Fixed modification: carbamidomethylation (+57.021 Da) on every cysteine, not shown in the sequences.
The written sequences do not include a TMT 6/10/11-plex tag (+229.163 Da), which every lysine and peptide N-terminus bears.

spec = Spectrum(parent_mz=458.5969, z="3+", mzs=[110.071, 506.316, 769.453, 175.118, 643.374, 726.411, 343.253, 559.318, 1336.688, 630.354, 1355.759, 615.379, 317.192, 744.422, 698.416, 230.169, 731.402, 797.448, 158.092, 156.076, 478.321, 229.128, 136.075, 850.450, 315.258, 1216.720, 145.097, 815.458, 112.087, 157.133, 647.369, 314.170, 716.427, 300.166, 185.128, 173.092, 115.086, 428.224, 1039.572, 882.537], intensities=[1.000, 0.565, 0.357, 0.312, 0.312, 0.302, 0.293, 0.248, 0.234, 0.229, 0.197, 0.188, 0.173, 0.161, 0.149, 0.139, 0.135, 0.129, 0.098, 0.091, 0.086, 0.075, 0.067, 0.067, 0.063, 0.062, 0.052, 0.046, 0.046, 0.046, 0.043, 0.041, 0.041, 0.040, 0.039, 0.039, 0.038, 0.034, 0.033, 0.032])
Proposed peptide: LYHTAIEAAR
Conf.: 99%
Monoisotopic mass: 1372.7666 Da; Mass error: +1.7 ppm
Annotation: 110.071 immonium H, 112.087 immonium R-NH3, 136.075 immonium Y, 145.097 internal-TA-CO, 157.133 internal-AI-CO, 158.092 y1-NH3, 173.092 internal-TA, 175.118 y1, 185.128 internal-AI, 229.128 y2-NH3, 230.169 whole tag, 300.166 y3-NH3, 314.170 internal-AIE, 315.258 a1, 317.192 y3, 343.253 b1, 428.224 y4-H2O, 478.321 a2, 506.316 b2, 559.318 y5, 615.379 a3, 630.354 y6, 643.374 b3, 716.427 a4, 726.411 b4-H2O, 731.402 y7, 744.422 b4, 797.448 b5-H2O, 815.458 b5, 850.450 y8-H2O, 1039.572 b7-H2O

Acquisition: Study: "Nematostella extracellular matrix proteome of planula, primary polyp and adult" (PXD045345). Material from Nematostella vectensis was analysed. Sample details: material: decellularized mesoglea (extracellular matrix). Cleavage enzyme: trypsin. Mass spectrometer: Q Exactive.